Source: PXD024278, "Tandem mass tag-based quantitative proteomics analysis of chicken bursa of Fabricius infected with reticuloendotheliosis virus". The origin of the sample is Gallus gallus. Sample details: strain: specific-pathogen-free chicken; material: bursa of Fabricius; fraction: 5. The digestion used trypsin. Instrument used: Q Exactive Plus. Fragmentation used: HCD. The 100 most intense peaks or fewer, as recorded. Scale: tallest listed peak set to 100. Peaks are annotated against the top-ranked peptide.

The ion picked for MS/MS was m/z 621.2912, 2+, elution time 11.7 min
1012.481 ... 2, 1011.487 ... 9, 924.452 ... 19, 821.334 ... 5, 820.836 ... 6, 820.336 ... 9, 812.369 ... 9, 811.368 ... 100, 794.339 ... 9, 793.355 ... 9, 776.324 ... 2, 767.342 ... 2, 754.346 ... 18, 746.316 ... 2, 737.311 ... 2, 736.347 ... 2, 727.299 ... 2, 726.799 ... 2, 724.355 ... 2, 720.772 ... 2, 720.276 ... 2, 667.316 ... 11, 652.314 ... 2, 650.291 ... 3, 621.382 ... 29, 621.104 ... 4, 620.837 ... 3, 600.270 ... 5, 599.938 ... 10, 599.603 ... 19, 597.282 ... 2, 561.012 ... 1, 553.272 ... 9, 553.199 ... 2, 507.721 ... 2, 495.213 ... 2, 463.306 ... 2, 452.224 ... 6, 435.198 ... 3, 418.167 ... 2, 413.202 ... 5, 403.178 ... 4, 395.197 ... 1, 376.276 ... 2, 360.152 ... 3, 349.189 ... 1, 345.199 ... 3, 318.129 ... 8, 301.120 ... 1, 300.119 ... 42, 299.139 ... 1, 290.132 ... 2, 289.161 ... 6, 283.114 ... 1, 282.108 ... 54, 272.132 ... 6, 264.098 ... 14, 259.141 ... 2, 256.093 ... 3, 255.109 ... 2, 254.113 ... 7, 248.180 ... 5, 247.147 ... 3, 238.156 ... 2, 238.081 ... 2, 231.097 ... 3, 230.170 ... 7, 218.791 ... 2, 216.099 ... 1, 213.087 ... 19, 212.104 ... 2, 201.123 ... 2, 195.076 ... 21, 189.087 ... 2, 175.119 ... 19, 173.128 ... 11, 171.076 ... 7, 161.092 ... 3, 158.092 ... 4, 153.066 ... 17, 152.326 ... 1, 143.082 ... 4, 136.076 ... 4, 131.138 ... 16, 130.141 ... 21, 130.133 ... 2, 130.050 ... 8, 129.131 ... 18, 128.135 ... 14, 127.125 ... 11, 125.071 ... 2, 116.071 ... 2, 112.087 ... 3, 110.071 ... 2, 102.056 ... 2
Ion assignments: 175.119 -> y1 +R, 289.161 -> y2 +N, 452.224 -> y3 +Y, 553.272 -> y4 +T, 667.316 -> y5 +N, 754.346 -> y6 +S, 811.368 -> y7 +G, 924.452 -> y8 +L, 1011.487 -> y9 +S, 231.097 -> b2 +[Acetyl]-ST, 318.129 -> b3 +S, 158.092 -> y1-NH3, 272.132 -> y2-NH3, 435.198 -> y3-NH3, 650.291 -> y5-NH3, 793.355 -> y7-H2O, 794.339 -> y7-NH3, 213.087 -> b2-H2O, 300.119 -> b3-H2O, 413.202 -> b4-H2O, 102.056 -> a1, 290.132 -> a3, 161.092 -> int. TS-CO, 171.076 -> int. TS-H2O, 173.128 -> int. SL-CO, 189.087 -> int. TS, 201.123 -> int. SL, 216.099 -> int. NT, 360.152 -> int. GSNT, 112.087 -> imm. R-NH3, 136.076 -> imm. Y, 127.125 -> tag reporter, 128.135 -> tag reporter, 129.131 -> tag reporter, 130.133 -> tag reporter, 130.141 -> tag reporter, 131.138 -> tag reporter, 301.120 -> b3-H2O isotope, 812.369 -> y7 isotope
Peptide matches:
#1 [Acetyl]-STSLGSNTYNR (0.99)
Monoisotopic mass: 1240.5684 Da; Share of listed intensity explained: 59%; Bonds covered: 9 of 10; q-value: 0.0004; Organism: Gallus gallus; Measured neutral mass: 1240.568 Da